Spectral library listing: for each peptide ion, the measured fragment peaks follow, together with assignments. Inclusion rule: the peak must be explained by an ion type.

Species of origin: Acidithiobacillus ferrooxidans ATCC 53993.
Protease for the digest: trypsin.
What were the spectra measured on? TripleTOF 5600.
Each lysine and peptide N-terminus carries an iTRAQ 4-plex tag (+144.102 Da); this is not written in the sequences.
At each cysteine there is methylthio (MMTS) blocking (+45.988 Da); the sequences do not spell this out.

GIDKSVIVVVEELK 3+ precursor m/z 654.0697
145.108(20) [whole tag]
229.120(10) [ID internal]
291.214(69) [y1]
386.237(11) [b5-H2O 2+]
404.295(54) [y2]
430.244(44) [b3]
515.325(15) [y3-H2O]
533.341(36) [y3]
644.372(25) [y4-H2O]
662.385(46) [y4]
702.438(13) [b4]
761.452(52) [y5]
761.473(24) [a5]
771.458(31) [b5-H2O]
789.469(33) [b5]
842.522(8) [y6-H2O]
860.522(42) [y6]
870.534(14) [b6-H2O]
888.530(100) [b6]
959.580(26) [y7]
973.620(26) [a7]
1001.617(29) [b7]
1072.680(11) [y8]
1100.691(53) [b8]
Certainty: confident

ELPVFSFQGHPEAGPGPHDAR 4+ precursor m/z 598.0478
110.072(55) [H immonium]
120.083(66) [F immonium]
169.133(16) [PV-CO internal]
175.120(15) [y1]
197.128(10) [PV internal]
235.118(29) [HP internal]
246.158(97) [y2]
274.153(60) [b1]
298.145(19) [y5 2+]
361.183(36) [y3]
387.236(100) [b2]
481.214(10) [y4-NH3]
484.286(33) [b3]
498.242(26) [y4]
555.361(24) [a4]
578.274(13) [y5-NH3]
583.354(65) [b4]
595.298(23) [y5]
652.314(31) [y6]
704.330(10) [y14-H2O 2+]
730.415(14) [b5]
749.374(33) [y7]
799.450(31) [b6-H2O]
806.399(31) [y8]
860.396(13) [y9-NH3]
877.428(67) [y9]
946.487(13) [b17 2+]
988.461(13) [y10-H2O]
1006.463(32) [y10]
1103.518(93) [y11]
Certainty: confident

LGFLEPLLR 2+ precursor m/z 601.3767
120.081(32) [F immonium]
175.119(38) [y1]
258.194(20) [b1]
434.288(38) [a3]
462.281(32) [b3]
481.311(34) [y4-NH3]
498.341(59) [y4]
575.359(29) [b4]
704.408(40) [b5]
944.554(100) [y8]
1201.743(94) [prec]
Certainty: confident

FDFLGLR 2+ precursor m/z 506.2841
112.086(18) [R-NH3 immonium]
120.082(33) [F immonium]
145.109(65) [whole tag]
158.092(26) [y1-NH3]
175.118(48) [y1]
328.194(19) [y3-NH3]
345.219(18) [y3]
407.207(66) [b2]
441.276(23) [y4-NH3]
526.275(34) [a3]
554.266(44) [b3]
605.374(100) [y5]
720.407(52) [y6]
Certainty: confident